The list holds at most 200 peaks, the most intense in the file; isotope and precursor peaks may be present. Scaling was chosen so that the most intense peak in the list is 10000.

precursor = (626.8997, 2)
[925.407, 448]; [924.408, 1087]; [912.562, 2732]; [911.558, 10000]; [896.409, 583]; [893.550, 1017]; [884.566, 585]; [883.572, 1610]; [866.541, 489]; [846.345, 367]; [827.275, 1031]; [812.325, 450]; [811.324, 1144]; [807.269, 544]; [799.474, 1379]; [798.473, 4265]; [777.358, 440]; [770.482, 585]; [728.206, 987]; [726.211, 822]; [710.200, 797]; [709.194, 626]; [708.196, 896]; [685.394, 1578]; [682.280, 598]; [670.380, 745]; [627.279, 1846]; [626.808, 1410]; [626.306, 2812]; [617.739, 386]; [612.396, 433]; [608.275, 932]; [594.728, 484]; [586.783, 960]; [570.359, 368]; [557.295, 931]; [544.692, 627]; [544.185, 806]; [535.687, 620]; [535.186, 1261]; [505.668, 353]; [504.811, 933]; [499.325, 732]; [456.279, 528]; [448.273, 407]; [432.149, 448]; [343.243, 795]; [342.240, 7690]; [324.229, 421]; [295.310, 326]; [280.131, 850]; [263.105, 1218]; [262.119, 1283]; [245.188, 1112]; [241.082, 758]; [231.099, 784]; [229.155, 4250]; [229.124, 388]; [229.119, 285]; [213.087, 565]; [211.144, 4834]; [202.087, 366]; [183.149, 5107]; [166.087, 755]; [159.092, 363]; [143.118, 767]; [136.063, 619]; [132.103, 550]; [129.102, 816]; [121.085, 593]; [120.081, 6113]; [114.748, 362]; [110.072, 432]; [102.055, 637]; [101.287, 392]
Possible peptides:
* KISAVADLLPIL - 99%
Modifications: none; Theoretical neutral mass: 1251.7802 Da; Explained intensity: 36%; Measured neutral mass: 1251.785 Da; Specificity: one end was not made by the enzyme; Residues whose order the peaks leave open: K1-V5
Peak assignments:
m/z 132.103: y1
m/z 245.188: y2
m/z 324.229: y3-18
m/z 342.240: y3
m/z 343.243: y3 iso1
m/z 456.279: b9^2+
m/z 499.325: b5
m/z 504.811: b10^2+
m/z 570.359: b6
m/z 685.394: b7
m/z 770.482: a8
m/z 798.473: b8
m/z 799.474: b8 iso1
m/z 893.550: b9-18
m/z 911.558: b9
m/z 912.562: b9 iso1

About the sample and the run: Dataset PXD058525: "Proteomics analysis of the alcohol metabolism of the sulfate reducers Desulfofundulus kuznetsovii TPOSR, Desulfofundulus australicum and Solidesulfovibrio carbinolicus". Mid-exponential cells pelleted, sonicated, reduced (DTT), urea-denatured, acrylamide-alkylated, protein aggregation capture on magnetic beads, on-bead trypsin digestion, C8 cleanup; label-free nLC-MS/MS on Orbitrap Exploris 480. Recorded for this sample: organism: Desulfofundulus kuznetsovii; strain: TPOSR; material: cells; genotype: wild type; treatment: electron donor: butanol; dose: 5 mM; medium: sulfate basal medium with cobalt and vitamin B12; time: mid-exponential phase; setting: 55 °C. Enzymatic digestion was performed using trypsin. Spectra from Orbitrap Exploris 480, fragmentation method HCD.